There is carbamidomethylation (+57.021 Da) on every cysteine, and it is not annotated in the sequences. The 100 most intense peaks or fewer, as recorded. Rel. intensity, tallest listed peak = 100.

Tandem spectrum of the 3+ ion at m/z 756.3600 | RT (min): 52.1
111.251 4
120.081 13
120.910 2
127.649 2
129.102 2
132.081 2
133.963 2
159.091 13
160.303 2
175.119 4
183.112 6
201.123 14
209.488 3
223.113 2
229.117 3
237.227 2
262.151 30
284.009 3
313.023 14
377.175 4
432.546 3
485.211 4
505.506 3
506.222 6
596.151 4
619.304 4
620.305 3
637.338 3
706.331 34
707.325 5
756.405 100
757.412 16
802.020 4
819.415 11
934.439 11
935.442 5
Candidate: EVFGSSLPSNWQDISLEDSR picked at isotope +1, 0.90
Chemical formula: C98H148N26O36
Monoisotopic mass: 2265.0550 Da
Share of listed intensity explained: 46%
Neutral mass: 2266.058 Da (M+1 peak)
Order not fixed by the main ion series: E1-V2, F3-Q12
Annotation: y1 at 175.119, y2 at 262.151, y3 at 377.175, y4 at 506.222, y5 at 619.304, y6 at 706.331, y7 at 819.415, y8 at 934.439, b2 at 229.117, a2 at 201.123, internal-PSNW at 485.211, F immonium at 120.081, W immonium at 159.091, y5 isotope at 620.305, y8 isotope at 935.442

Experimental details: The sample was taken from Homo sapiens. The digestion used trypsin. Method used for fragmentation: HCD.